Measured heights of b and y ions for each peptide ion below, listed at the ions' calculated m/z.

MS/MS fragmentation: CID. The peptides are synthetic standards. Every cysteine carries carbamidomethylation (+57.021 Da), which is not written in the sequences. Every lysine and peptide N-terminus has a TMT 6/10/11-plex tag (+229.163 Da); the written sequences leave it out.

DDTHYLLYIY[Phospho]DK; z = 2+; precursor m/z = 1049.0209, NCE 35
345.197 13 b1
376.276 64 y1
460.224 41 b2
487.743 2 b6(2+)
491.303 9 y2
544.285 2 b7(2+)
561.272 11 b3
562.286 3 y6(2+)
618.828 2 y7(2+)
625.816 4 b8(2+)
682.358 1 b9(2+)
698.331 26 b4
700.359 2 y8(2+)
734.332 35 y3
768.889 3 y9(2+)
803.873 3 b10(2+)
819.413 9 y10(2+)
847.416 44 y4
861.394 50 b5
876.926 5 y11(2+)
974.478 62 b6
1010.480 100 y5
1087.562 69 b7
1123.564 50 y6
1236.648 40 y7
1250.625 39 b8
1363.710 30 b9
1399.711 27 y8
1536.770 10 y9
1606.739 7 b10
1637.818 28 y10
1721.766 35 b11
1752.845 16 y11

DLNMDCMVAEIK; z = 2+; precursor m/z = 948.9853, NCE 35
345.197 21 b1
376.276 34 y1
458.281 12 b2
489.360 36 y2
572.324 25 b3
618.402 19 y3
689.440 42 y4
703.365 15 b4
720.348 3 y10(2+)
788.508 18 y5
818.392 100 b5
919.548 11 y6
978.422 13 b6
1079.579 55 y7
1109.463 21 b7
1194.606 17 y8
1208.531 26 b8
1279.568 16 b9
1325.646 11 y9
1408.611 23 b10
1439.689 10 y10
1521.695 13 b11
1552.773 8 y11

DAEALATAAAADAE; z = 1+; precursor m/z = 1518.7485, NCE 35
545.277 28 b3
616.314 41 b4
729.398 60 b5
800.435 64 b6
901.483 42 b7
972.520 40 b8
1043.557 89 b9
1114.594 69 b10
1174.559 1 y13
1185.631 40 b11
1300.658 100 b12
1371.695 41 b13

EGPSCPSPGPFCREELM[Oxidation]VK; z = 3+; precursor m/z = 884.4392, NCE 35
359.213 32 b1
376.276 28 y1
416.234 15 b2
475.344 14 y2
513.287 2 b3
575.329 5 y7(2+)
600.319 14 b4
622.380 6 y3
655.344 1 y8(2+)
728.878 1 y9(2+)
735.464 15 y4
760.350 47 b5
777.404 2 y10(2+)
805.915 15 y11(2+)
829.884 28 b13(2+)
854.442 52 y12(2+)
857.402 100 b6
894.406 18 b14(2+)
897.958 3 y13(2+)
944.435 61 b7
946.484 47 y14(2+)
958.927 73 b15(2+)
993.549 9 y6
1015.469 21 b16(2+)
1026.499 5 y15(2+)
1041.487 2 b8
1070.015 12 y16(2+)
1088.987 16 b17(2+)
1098.509 13 b9
1118.542 23 y17(2+)
1138.521 24 b18(2+)
1147.052 74 y18(2+)
1149.650 7 y7
1195.562 2 b10
1309.681 1 y8
1342.630 6 b11
1502.661 1 b12
1610.823 6 y11